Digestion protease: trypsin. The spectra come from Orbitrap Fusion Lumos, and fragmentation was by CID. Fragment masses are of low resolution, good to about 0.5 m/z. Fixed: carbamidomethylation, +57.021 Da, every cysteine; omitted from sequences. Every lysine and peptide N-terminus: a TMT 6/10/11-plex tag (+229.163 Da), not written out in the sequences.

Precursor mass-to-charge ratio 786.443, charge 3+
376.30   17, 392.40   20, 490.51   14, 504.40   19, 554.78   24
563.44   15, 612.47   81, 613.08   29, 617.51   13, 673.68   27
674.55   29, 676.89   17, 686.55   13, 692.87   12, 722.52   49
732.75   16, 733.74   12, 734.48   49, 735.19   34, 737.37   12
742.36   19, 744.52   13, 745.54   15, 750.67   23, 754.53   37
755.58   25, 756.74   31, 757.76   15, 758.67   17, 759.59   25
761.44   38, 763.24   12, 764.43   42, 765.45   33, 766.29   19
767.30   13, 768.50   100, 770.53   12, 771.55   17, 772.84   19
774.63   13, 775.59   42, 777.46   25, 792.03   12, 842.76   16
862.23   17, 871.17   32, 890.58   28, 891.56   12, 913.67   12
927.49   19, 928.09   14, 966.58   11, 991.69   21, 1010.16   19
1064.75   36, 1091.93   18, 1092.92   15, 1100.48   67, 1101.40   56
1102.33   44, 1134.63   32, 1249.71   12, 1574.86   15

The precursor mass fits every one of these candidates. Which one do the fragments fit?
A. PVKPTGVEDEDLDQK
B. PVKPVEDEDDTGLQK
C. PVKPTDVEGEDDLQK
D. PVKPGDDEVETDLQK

B, that is, PVKPVEDEDDTGLQK.

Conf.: firm
Annotated peaks: 612.47 [b7 2+]; 734.48 [b9 2+]; 775.59 [y5]; 1134.63 [y8]; 871.17 [b12 2+]; 674.55 [y4]; 890.58 [y6]; 991.69 [b14 2+]; 392.40 [b3 2+]; 927.49 [b13 2+]; 504.40 [y2]; 862.23 [b12-H2O 2+]; 676.89 [b8 2+]; 376.30 [y1]; 842.76 [b11 2+]; 1574.86 [y12]; 490.51 [b5 2+]; 617.51 [y3]; 792.03 [b10 2+]; 891.56 [y6 iso1]; 1249.71 [y9]; 966.58 [y13 2+]